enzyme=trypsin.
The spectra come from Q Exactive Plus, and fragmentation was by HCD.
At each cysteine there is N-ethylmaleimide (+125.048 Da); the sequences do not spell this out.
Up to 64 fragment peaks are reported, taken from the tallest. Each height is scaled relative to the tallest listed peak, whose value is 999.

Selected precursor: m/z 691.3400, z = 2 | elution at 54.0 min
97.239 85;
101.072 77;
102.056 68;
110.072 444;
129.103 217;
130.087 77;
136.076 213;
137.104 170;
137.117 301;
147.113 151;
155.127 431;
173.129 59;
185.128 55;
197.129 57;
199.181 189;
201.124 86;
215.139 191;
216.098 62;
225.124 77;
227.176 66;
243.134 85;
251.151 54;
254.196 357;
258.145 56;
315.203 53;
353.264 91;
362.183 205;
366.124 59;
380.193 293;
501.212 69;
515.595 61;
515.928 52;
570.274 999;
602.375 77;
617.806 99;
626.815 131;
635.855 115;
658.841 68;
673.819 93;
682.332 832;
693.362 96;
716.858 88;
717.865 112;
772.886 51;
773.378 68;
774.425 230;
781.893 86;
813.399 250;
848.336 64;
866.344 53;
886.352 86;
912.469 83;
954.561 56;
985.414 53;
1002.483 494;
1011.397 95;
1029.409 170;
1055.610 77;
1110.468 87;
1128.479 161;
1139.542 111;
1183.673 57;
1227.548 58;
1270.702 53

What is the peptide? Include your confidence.
ELHCSNGYVVK[Label:13C(6)15N(2)] (confidence 99%)

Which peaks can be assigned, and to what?
a1 102.056 | imm(H) 110.072 | imm(Y) 136.076 | y1-H2O 137.117 | y1 155.127 | a2 215.139 | b2-H2O 225.124 | b2 243.134 | internal LH 251.151 | y2 254.196 | y3 353.264 | b3-H2O 362.183 | internal HC 366.124 | b3 380.193 | y9++ 570.274 | y10-H2O++ 617.806 | y10++ 626.815 | precursor-H2O++ 682.332 | y7 774.425 | b7-H2O 848.336 | b7 866.344 | y8 1002.483 | b8-H2O 1011.397 | b8 1029.409 | b9-H2O 1110.468 | b9 1128.479 | y9 1139.542 | b10 1227.548